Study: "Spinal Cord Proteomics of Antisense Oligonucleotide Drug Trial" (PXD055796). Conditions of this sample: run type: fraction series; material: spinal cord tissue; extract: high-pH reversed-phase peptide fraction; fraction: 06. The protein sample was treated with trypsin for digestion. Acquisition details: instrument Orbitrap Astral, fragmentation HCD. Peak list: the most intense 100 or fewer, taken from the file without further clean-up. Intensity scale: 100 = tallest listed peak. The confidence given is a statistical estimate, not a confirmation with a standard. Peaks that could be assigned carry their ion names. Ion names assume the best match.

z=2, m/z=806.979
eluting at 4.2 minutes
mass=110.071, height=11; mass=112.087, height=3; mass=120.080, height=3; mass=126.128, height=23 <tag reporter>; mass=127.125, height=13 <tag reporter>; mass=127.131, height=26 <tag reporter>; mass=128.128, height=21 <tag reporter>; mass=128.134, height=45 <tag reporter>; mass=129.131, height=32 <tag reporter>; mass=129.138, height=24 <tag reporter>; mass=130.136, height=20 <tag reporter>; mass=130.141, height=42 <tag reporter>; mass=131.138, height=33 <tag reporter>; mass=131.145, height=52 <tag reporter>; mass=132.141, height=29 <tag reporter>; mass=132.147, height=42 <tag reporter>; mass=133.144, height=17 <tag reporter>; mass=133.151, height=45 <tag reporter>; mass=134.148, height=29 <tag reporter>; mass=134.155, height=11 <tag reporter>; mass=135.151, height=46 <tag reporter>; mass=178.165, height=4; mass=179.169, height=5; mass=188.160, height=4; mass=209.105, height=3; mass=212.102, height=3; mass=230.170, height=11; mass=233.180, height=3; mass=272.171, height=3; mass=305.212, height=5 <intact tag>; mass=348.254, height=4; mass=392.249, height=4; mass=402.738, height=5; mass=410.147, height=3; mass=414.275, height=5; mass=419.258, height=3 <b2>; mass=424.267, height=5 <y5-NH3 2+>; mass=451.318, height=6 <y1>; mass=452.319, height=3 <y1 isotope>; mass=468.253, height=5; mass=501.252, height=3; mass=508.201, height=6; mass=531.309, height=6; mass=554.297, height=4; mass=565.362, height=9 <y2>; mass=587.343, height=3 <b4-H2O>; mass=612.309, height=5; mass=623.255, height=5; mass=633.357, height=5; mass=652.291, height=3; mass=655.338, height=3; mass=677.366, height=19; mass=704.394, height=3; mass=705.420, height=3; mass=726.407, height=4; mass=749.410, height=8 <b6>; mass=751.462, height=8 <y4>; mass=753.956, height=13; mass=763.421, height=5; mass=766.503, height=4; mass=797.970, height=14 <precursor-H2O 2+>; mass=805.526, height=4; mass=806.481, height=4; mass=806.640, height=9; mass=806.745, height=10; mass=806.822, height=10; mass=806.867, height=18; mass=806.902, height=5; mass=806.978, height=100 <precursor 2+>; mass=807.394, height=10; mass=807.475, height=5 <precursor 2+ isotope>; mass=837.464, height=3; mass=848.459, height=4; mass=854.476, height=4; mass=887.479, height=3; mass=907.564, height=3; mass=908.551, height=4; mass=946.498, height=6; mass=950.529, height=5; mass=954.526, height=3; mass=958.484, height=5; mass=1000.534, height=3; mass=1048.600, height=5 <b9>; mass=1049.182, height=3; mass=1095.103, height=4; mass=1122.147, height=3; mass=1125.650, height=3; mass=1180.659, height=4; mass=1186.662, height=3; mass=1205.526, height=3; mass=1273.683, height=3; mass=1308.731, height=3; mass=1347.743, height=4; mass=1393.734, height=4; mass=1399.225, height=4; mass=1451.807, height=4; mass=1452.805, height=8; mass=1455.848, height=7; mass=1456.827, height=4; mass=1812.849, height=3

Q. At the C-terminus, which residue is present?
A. Lysine, K.

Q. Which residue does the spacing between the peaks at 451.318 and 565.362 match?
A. The residue mass of asparagine (N) is 114.043, which matches the gap of 114.044.

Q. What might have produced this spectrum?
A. {"(tmtpro)-GGSVGSLSVNK(tmtpro)": "secure, 99%"}

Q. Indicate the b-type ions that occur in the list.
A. b2, b6 and b9.

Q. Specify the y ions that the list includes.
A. y1, y2 and y4.

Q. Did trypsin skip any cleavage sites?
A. No.

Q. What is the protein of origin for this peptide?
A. Coiled-coil domain-containing protein 136 (CCDC136, Q96JN2), residues 37 to 47.